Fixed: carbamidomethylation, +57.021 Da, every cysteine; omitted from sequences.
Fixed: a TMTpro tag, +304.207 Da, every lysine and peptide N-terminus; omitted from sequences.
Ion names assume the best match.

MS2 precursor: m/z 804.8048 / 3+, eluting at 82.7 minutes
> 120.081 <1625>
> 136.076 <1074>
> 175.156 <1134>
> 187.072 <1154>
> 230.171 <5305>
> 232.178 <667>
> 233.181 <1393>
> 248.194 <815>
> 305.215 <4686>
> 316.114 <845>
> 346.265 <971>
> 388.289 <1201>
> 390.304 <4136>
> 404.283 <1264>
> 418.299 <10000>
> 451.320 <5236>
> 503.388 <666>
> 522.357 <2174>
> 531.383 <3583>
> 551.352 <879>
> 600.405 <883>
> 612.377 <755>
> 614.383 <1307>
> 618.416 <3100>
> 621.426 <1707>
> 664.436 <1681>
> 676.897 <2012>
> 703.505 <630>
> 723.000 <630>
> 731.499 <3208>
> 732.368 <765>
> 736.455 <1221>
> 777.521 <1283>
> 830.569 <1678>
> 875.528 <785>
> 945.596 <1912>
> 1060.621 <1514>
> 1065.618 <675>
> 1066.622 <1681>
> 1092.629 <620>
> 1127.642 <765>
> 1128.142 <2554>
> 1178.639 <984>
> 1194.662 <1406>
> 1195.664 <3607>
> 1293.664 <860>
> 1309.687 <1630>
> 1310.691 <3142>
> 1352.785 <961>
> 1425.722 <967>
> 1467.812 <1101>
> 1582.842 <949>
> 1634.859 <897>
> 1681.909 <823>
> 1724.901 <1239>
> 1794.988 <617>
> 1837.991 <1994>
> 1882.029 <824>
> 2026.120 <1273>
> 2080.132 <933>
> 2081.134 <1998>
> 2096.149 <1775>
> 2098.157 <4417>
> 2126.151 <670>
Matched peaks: y1 451.320 | y2 522.357 | y3 621.426 | y4 736.455 | y8(2+) 612.377 | y9 1352.785 | y9(2+) 676.897 | y10 1467.812 | y11 1582.842 | y12 1681.909 | y13 1794.988 | y14 1882.029 | b1 418.299 | b2 531.383 | b3 618.416 | b4 731.499 | b5 830.569 | b6 945.596 | b7 1060.621 | y5-17 875.528 | b3-18 600.405 | a1 390.304 | a2 503.388 | a4 703.505 | internal DEA 316.114 | imm F 120.081 | tag ion 305.215
Best hit: LLSLVDDEAFIRDVAK [0.99]
Molecular formula: C97[13C]14H184N22[15N]4O32
Calculated mass: 2411.3921 Da
Error: +0.2 ppm
Share of listed intensity explained: 51%
Bond coverage: 12 of 15
Source protein: Glycogen phosphorylase, brain form (Pygb, P53534)
Observed mass: 2411.393 Da

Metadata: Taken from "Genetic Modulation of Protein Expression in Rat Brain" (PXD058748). This sample is of Rattus norvegicus origin. Digestion was done with trypsin. Run on Orbitrap Fusion, fragmented with HCD.